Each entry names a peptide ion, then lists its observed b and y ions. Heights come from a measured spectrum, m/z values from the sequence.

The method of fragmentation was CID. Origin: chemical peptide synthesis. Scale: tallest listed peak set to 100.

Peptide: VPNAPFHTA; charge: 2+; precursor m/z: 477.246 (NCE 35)
• 191.103=4 <y2>
• 197.128=6 <b2>
• 238.119=1 <y4^2>
• 286.645=1 <y5^2>
• 311.171=3 <b3>
• 322.164=1 <y6^2>
• 328.162=2 <y3>
• 379.185=2 <y7^2>
• 382.198=27 <b7^2>
• 382.208=27 <b4>
• 427.711=100 <y8^2>
• 432.722=28 <b8^2>
• 572.283=26 <y5>
• 626.330=3 <b6>
• 643.320=6 <y6>
• 757.363=16 <y7>
• 763.389=6 <b7>
• 854.416=4 <y8>
• 864.436=1 <b8>

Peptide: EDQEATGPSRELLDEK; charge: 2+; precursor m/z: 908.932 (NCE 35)
• 276.155=11 <y2>
• 373.135=3 <b3>
• 391.182=10 <y3>
• 495.267=1 <y8^2>
• 502.178=2 <b4>
• 504.266=8 <y4>
• 536.239=1 <b10^2>
• 543.793=1 <y9^2>
• 572.304=2 <y10^2>
• 573.215=2 <b5>
• 600.760=1 <b11^2>
• 617.350=9 <y5>
• 622.828=2 <y11^2>
• 657.302=2 <b12^2>
• 658.346=15 <y12^2>
• 674.263=3 <b6>
• 713.844=5 <b13^2>
• 722.868=2 <y13^2>
• 731.284=1 <b7>
• 746.393=4 <y6>
• 771.358=3 <b14^2>
• 786.897=79 <y14^2>
• 828.337=2 <b8>
• 835.879=6 <b15^2>
• 844.410=22 <y15^2>
• 902.494=1 <y7>
• 989.526=1 <y8>
• 1071.470=5 <b10>
• 1086.579=12 <y9>
• 1143.600=26 <y10>
• 1200.513=12 <b11>
• 1244.648=19 <y11>
• 1313.597=17 <b12>
• 1315.685=11 <y12>
• 1426.681=27 <b13>
• 1444.728=4 <y13>
• 1541.708=100 <b14>
• 1670.750=13 <b15>

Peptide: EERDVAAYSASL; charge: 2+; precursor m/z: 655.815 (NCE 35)
• 219.134=35 <y2>
• 259.092=1 <b2>
• 290.171=7 <y3>
• 377.203=31 <y4>
• 386.185=1 <b7^2>
• 415.194=2 <b3>
• 467.717=5 <b8^2>
• 511.233=14 <b9^2>
• 530.221=3 <b4>
• 540.266=57 <y5>
• 546.751=31 <b10^2>
• 590.267=89 <b11^2>
• 591.293=22 <y11^2>
• 611.304=20 <y6>
• 629.289=30 <b5>
• 682.341=12 <y7>
• 700.326=26 <b6>
• 771.363=61 <b7>
• 781.409=1 <y8>
• 896.436=1 <y9>
• 934.427=100 <b8>
• 1021.458=22 <b9>
• 1052.537=1 <y10>
• 1092.496=64 <b10>
• 1179.528=3 <b11>